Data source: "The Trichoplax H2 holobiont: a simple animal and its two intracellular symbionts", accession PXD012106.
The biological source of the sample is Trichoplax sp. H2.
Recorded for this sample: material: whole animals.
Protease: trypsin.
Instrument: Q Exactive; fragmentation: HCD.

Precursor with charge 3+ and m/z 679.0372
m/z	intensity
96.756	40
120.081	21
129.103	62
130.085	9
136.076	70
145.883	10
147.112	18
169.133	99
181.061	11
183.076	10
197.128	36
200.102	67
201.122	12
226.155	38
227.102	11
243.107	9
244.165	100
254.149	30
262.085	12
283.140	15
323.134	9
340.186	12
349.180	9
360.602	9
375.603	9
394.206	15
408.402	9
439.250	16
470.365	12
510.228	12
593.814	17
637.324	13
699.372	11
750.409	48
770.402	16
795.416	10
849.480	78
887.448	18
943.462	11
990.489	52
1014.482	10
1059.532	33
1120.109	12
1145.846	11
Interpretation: KPANPELVPVGYANQNVPK
Est. probability: 99%
Runners-up: none found
Monoisotopic mass: 2034.0898 Da
Precursor error: -0.0 ppm
Share of listed intensity explained: 70%
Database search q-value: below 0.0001
From protein: von Willebrand factor A domain-containing protein 8 (TRIADDRAFT_52086, B3RLQ7)
Neutral mass: 2034.090 Da
Order taken from the database: K1-P2, A3-E6, P9-V10, G11-Y12, N14-V17
Annotation:
| m/z | ion |
|---|---|
| 129.10 | y(1)-H2O |
| 130.09 | y(1)-NH3 |
| 136.08 | Y immonium |
| 147.11 | y(1) |
| 169.13 | int(VP-CO) |
| 197.13 | int(VP) |
| 226.16 | b(2) |
| 227.10 | int(PE) |
| 243.11 | int(NQ) |
| 244.17 | y(2) |
| 254.15 | int(PVG) |
| 283.14 | int(PAN) |
| 340.19 | int(PEL) |
| 394.21 | b(4)-NH3 |
| 439.25 | int(PELV) |
| 593.81 | y(11)^2+ |
| 637.32 | b(6) |
| 699.37 | y(6) |
| 750.41 | b(7) |
| 770.40 | y(7) |
| 849.48 | b(8) |
| 887.45 | b(17)-H2O^2+ |
| 990.49 | y(9) |